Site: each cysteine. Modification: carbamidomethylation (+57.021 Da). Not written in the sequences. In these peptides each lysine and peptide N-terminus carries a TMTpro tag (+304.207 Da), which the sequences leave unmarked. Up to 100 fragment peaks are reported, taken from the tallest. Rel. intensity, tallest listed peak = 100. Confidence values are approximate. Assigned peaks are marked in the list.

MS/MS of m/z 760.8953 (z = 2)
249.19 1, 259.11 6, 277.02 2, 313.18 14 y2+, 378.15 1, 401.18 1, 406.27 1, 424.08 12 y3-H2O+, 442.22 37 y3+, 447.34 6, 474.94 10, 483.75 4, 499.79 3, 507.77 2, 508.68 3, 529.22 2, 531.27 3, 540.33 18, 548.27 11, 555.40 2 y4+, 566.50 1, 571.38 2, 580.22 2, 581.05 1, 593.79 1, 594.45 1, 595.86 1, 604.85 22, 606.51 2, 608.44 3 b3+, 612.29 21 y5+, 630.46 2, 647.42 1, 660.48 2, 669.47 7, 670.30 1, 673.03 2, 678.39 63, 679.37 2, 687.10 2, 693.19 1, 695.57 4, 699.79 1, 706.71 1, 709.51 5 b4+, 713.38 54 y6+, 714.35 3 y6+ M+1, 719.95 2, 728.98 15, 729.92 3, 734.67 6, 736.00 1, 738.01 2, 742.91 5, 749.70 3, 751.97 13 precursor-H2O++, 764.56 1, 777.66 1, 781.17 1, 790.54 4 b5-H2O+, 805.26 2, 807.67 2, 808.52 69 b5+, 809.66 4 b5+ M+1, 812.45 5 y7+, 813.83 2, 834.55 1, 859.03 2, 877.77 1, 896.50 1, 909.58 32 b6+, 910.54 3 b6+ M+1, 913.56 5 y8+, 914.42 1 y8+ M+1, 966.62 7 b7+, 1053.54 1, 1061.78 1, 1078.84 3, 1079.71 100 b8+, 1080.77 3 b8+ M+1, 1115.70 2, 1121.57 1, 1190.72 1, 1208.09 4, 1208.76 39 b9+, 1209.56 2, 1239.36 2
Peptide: TTTTVTGIEM(ox)F
Confidence in the match: confident, 99%
Next best: -
Modified residues: oxidation on M10
Chemical formula: C60[13C]7H110N12[15N]2O23S
Intensity explained: 62%
Backbone bonds with an ion: 7 of 10
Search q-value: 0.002
Protein: Elongation factor Tu (tuf, A0A5P2BKF2)
Location: 255-265
Observed mass: 1519.776 Da
Residues the ladder does not order: T1-T3, M10-F11

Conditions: The biological material was derived from Streptomyces venezuelae. The proteins were cleaved with trypsin. Instrument: Orbitrap Eclipse (fragmentation by CID). Fragment m/z values are accurate only to about 0.5.